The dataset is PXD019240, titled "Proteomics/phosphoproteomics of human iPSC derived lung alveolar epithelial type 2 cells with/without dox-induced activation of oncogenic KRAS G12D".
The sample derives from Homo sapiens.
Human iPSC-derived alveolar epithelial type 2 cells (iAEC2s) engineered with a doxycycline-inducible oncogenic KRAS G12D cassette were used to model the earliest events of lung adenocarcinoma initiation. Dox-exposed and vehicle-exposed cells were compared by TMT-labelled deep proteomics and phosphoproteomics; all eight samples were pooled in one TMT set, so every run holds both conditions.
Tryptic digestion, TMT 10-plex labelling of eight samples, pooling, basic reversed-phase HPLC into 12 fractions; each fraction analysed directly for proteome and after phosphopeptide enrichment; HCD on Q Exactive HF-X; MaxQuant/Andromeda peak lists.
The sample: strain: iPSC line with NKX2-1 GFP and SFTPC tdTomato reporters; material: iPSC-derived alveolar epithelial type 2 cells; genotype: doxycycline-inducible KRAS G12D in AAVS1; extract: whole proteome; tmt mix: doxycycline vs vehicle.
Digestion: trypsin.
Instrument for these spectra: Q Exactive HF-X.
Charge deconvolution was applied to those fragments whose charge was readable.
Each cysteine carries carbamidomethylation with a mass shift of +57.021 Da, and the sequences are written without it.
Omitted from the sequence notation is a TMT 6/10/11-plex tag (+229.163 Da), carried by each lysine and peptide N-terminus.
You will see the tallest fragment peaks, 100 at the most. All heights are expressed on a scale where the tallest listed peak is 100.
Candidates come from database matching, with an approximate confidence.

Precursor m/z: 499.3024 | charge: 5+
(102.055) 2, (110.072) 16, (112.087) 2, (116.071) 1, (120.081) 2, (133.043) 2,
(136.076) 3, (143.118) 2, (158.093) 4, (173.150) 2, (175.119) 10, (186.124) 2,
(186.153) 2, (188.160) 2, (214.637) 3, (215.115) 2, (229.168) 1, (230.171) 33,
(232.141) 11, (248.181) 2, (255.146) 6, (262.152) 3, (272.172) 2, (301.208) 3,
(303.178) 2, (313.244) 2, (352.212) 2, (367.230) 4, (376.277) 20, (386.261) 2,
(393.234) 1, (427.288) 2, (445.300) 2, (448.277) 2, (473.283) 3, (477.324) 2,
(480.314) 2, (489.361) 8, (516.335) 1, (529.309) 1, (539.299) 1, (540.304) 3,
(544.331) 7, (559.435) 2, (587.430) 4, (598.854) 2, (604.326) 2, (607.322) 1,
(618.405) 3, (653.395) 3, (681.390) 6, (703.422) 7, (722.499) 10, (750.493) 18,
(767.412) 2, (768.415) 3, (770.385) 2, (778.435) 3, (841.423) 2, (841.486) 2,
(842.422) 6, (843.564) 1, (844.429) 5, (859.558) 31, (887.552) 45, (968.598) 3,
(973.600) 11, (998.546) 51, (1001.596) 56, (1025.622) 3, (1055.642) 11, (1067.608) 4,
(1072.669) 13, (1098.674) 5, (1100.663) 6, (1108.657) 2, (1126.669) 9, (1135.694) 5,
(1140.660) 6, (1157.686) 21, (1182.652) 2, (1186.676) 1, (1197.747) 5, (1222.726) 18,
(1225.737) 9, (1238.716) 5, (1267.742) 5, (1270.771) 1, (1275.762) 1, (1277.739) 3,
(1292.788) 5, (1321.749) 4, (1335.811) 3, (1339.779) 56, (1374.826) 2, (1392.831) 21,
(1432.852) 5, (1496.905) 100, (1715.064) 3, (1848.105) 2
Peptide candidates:
* KYHNVGLSKCEIK (prob. 99%)
Mods: only the fixed ones
Calculated monoisotopic mass: 2491.4756 Da
Share of listed intensity explained: 46%
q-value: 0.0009
Taxon: Homo sapiens
Peak labels: b4+ = 1001.596, b3+ = 887.552, intact tag = 230.171, a3+ = 859.558, y8+ = 1392.831, b6+ = 1157.686, y1+ = 376.277, b2+ = 750.493, y6+ = 1222.726, imm H = 110.072, a5+ = 1072.669, a4+ = 973.600, a2+ = 722.499, y2+ = 489.361, b6-NH3+ = 1140.660, b5+ = 1100.663, y5+ = 1135.694, b1+ = 587.430, y4+ = 778.435, y7+ = 1335.811, y3+ = 618.405, b9+ = 1715.064, imm Y = 136.076, a1+ = 559.435, y8-H2O+ = 1374.826, SK internal = 445.300, SK-H2O internal = 427.288, imm C(cam) = 133.043, imm E = 102.055, b7+ = 1270.771